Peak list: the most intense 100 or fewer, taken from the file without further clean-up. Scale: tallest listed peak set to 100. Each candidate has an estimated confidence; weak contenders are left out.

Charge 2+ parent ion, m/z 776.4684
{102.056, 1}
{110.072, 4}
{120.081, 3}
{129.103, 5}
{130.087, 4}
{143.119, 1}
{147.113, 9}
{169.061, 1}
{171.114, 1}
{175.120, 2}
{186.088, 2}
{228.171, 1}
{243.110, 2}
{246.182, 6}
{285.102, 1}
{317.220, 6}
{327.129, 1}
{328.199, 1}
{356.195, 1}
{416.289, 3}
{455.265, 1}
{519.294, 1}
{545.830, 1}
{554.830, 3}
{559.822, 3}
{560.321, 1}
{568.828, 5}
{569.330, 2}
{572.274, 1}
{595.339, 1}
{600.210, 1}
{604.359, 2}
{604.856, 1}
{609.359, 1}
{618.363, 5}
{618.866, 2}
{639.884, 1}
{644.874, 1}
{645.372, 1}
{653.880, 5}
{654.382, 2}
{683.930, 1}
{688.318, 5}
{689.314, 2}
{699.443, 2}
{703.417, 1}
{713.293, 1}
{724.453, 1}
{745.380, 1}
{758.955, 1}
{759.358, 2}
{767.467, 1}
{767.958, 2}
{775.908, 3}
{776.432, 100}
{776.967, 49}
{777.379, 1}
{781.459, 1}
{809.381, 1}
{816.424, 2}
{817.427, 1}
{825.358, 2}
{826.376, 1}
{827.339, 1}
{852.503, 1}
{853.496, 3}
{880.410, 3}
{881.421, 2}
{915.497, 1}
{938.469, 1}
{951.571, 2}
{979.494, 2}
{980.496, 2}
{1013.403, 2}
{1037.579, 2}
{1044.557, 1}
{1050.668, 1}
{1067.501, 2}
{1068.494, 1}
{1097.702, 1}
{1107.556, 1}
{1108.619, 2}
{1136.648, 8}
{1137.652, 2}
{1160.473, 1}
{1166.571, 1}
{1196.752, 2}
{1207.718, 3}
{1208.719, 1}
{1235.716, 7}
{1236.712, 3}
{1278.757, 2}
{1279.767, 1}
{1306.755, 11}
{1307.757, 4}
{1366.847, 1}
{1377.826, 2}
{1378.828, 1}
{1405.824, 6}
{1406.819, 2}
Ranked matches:
#1 GQGIVLREPSVVAVK, probability 99%
PTMs: none
Monoisotopic mass: 1550.9144 Da
Share of listed intensity explained: 39%
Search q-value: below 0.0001
Source protein: Cell shape-determining protein MreB (mreB-1, Q72DZ0)
Residues: 31-45
Organism: Nitratidesulfovibrio vulgaris
Order not fixed by the main ion series: G1-Q2, L6-R7, P9-S10
Peak labels: imm. E (102.056), y1-H2O (129.103), y1-NH3 (130.087), internal GI-CO (143.119), y1 (147.113), b2-NH3 (169.061), internal GI (171.114), b2 (186.088), y2-H2O (228.171), b3 (243.110), y2 (246.182), y3 (317.220), a4 (328.199), b4 (356.195), y4 (416.289), b5 (455.265), b10 2+ (519.294), b11-H2O 2+ (559.822), b11-H2O 2+ 13C (560.321), b11 2+ (568.828), b11 2+ 13C (569.330), b12-H2O 2+ (609.359), b12 2+ (618.363), b12 2+ 13C (618.866), b13-H2O 2+ (644.874), b13-H2O 2+ 13C (645.372), b13 2+ (653.880), b13 2+ 13C (654.382), y13 2+ (683.930), y7 (699.443), b14 2+ (703.417), b7 (724.453), parent-H2O 2+ (767.467), parent-NH3 2+ (767.958), b8 (853.496), b10 (1037.579), b11 (1136.648), b11 13C (1137.652), y11 (1196.752), a12 (1207.718), a12 13C (1208.719), b12 (1235.716), b12 13C (1236.712), a13 (1278.757), a13 13C (1279.767), b13 (1306.755), b13 13C (1307.757), y13 (1366.847), a14 (1377.826), a14 13C (1378.828), b14 (1405.824), b14 13C (1406.819)
Looks chimeric with: ADVSAQVATAM(+15.99)DSLR, 2+, precursor 775.88. Ions: y1 (175.120), b6 (572.274), y7 (809.381), y9 (979.494), y10 (1107.556)

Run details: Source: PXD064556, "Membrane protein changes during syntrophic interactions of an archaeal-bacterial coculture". Organisms in this study: Nitratidesulfovibrio vulgaris str. Hildenborough and Methanococcus maripaludis S2. Sample details: material: whole cells; medium: CCMA medium, anaerobic, 37 °C; time: stationary phase. Digestion enzyme: trypsin. Fragmentation by HCD; spectra measured on Orbitrap Exploris 480.